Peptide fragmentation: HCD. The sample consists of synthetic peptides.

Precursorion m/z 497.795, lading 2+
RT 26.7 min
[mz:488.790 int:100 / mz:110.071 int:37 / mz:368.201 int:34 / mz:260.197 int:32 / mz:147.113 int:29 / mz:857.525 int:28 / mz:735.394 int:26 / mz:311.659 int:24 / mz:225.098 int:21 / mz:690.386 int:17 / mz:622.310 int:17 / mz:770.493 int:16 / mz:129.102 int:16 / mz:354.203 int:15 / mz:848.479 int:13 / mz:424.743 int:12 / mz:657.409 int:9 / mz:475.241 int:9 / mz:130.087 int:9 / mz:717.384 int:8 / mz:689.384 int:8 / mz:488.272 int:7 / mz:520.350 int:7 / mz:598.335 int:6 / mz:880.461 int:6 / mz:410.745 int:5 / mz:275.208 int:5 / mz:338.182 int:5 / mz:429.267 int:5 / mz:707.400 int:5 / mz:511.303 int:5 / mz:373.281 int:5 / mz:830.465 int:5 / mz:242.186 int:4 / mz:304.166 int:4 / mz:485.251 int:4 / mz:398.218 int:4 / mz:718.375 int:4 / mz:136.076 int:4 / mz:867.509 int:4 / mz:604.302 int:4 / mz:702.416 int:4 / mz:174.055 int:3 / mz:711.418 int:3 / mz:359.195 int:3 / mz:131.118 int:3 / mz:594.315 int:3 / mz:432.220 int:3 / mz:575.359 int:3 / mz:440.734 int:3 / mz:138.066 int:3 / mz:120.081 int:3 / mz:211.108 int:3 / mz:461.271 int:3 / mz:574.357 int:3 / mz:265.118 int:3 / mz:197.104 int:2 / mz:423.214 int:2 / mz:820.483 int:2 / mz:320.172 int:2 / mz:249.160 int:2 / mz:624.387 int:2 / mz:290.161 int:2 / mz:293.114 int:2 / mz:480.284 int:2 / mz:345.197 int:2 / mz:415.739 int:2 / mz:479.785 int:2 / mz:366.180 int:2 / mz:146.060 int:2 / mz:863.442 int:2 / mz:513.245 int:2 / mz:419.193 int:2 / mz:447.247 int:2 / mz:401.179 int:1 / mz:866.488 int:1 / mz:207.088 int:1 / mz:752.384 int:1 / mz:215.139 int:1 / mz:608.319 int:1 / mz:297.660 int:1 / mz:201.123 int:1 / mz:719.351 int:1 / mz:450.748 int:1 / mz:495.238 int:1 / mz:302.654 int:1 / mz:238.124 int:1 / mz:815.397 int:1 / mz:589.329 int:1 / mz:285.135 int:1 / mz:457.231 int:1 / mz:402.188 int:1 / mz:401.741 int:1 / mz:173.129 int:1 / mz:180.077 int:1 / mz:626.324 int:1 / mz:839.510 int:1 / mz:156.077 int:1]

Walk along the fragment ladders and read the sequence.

The precursor m/z of 497.795 at charge 2+ translates to a neutral mass of 993.575 Da.

We read the y series from the C-terminus, starting from water plus a proton (19.018):
y1 147.113: +128.095 = K
y2 260.197: +113.084 = L/I
y3 373.281: +113.084 = L/I
y4 520.350: +147.069 = F
y5 657.409: +137.059 = H
y6 770.493: +113.084 = L/I
y7 857.525: +87.032 = S
Delta mass, final y ion to intact peptide (MH+): 137.06 = H

The b ions, taken from the N-terminus, build up from a proton (1.007):
b2 225.098: +224.091 = perhaps H + S (order unknown)
b3 338.182: +113.084 = L/I
b4 475.241: +137.059 = H
b5 622.310: +147.069 = F
b6 735.394: +113.084 = L/I
b7 848.479: +113.085 = L/I
Spacing between the final b ion and MH+ minus water: 128.09 = K

The peptide assignment is HSIHFIIK, for which the calculated mass is 993.576 Da. The ladders do not distinguish L from I.

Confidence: 99%
Interpreted peaks:
- H immonium, 110.071
- F immonium, 120.081
- y1-H2O+, 129.102
- y1-NH3+, 130.087
- y1+, 147.113
- SI-CO internal, 173.129
- a2+, 197.104
- SI internal, 201.123
- b2-H2O+, 207.088
- b2+, 225.098
- b4++, 238.124
- y2-H2O+, 242.186
- y2+, 260.197
- HF internal, 285.135
- b5-H2O++, 302.654
- b5++, 311.659
- b3-H2O+, 320.172
- b3+, 338.182
- b6-H2O++, 359.195
- b6++, 368.201
- y3+, 373.281
- IHF internal, 398.218
- b7-H2O++, 415.739
- b7++, 424.743
- y7++, 429.267
- a4+, 447.247
- b4-H2O+, 457.231
- b4+, 475.241
- SIHF internal, 485.251
- parent-H2O++, 488.790
- IHFI internal, 511.303
- y4+, 520.350
- a5+, 594.315
- b5-H2O+, 604.302
- b5+, 622.310
- y5+, 657.409
- a6+, 707.400
- b6-H2O+, 717.384
- b6+, 735.394
- y6+, 770.493
- a7+, 820.483
- b7-H2O+, 830.465
- y7-H2O+, 839.510
- b7+, 848.479
- y7+, 857.525